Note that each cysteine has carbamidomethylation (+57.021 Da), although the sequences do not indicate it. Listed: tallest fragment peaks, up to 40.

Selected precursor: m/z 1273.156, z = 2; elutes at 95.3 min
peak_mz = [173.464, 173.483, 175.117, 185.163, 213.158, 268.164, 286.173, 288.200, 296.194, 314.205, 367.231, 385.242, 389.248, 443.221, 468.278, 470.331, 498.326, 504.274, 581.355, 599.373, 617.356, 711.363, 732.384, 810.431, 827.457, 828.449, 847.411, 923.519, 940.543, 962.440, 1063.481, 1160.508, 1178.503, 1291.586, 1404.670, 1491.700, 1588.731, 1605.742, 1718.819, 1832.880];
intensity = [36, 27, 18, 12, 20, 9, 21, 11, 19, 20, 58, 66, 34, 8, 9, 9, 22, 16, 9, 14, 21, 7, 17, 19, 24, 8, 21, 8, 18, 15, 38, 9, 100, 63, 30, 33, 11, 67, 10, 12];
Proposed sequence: VITAITNNINSLIDTDDDLDTLR - confident, 99%
Modifications: none; Calculated mass: 2544.2919 Da; Backbone bonds with an ion: 21 of 22; Neutral mass: 2544.297 Da; Order not shown by the fragments: V1-I2
Annotated peaks: 175.117 [y1] | 185.163 [a2] | 213.158 [b2] | 268.164 [int. ITA-H2O] | 286.173 [int. ITA] | 288.200 [y2] | 296.194 [b3-H2O] | 314.205 [b3] | 367.231 [b4-H2O] | 385.242 [b4] | 389.248 [y3] | 443.221 [int. ITNN] | 470.331 [a5] | 498.326 [b5] | 504.274 [y4] | 581.355 [b6-H2O] | 599.373 [b6] | 617.356 [y5] | 732.384 [y6] | 810.431 [b8-NH3] | 827.457 [b8] | 847.411 [y7] | 923.519 [b9-NH3] | 940.543 [b9] | 962.440 [y8] | 1063.481 [y9] | 1160.508 [y10-H2O] | 1178.503 [y10] | 1291.586 [y11] | 1404.670 [y12] | 1491.700 [y13] | 1588.731 [y14-NH3] | 1605.742 [y14] | 1718.819 [y15] | 1832.880 [y16]

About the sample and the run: The sample is from Labeo rohita. SDS lysis, FASP trypsin digestion, C18 tip cleanup; 1 ug peptides on Easy-nLC 1200 with Orbitrap Fusion, 120 min gradient, DDA, label-free quantification. Experimental condition: material: intestine tissue; treatment: vehicle (PBS injection); time: 48 hours post infection. The digestion used trypsin. Acquired on Orbitrap Fusion with HCD.